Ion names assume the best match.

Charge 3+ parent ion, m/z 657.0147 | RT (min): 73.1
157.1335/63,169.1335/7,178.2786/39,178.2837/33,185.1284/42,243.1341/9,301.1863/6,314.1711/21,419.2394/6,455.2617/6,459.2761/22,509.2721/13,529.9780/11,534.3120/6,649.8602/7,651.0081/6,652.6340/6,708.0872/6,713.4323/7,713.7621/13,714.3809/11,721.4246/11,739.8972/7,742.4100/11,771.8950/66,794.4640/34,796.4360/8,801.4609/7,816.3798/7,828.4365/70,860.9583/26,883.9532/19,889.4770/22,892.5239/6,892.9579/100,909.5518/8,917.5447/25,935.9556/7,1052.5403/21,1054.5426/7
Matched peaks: 909.5518 y_8; 649.8602 y_11²⁺; 714.3809 y_12²⁺; 771.8950 y_13²⁺; 828.4365 y_14²⁺; 892.9579 y_15²⁺; 185.1284 b_2; 314.1711 b_3; 892.5239 y_8-NH3; 739.8972 y_13-CH4SO²⁺; 796.4360 y_14-CH4SO²⁺; 860.9583 y_15-CH4SO²⁺; 883.9532 y_15-H2O²⁺; 157.1335 a_2; 651.0081 precursor-H2O³⁺; 243.1341 internal LE
First choice: ALEIDEM[Oxidation]LEGHLTQLLK (confidence 90%)
Precursor error: -0.8 ppm | Bond coverage: 6 of 16 | Protein's organism: Bacillus subtilis | Neutral mass: 1968.022 Da | Order not fixed by the main ion series: A1-L2, M7-E9, G10-K17

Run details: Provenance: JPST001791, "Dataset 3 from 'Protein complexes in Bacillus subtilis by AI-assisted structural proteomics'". Biological source: Bacillus subtilis subsp. subtilis str. 168. Experimental condition: strain: 168; material: cells, soluble proteome; treatment: in-cell crosslinking with DSSO; extract: crosslinked peptides enriched by cation exchange and size exclusion chromatography. Digestion was done with trypsin. Instrument: Orbitrap Fusion Lumos.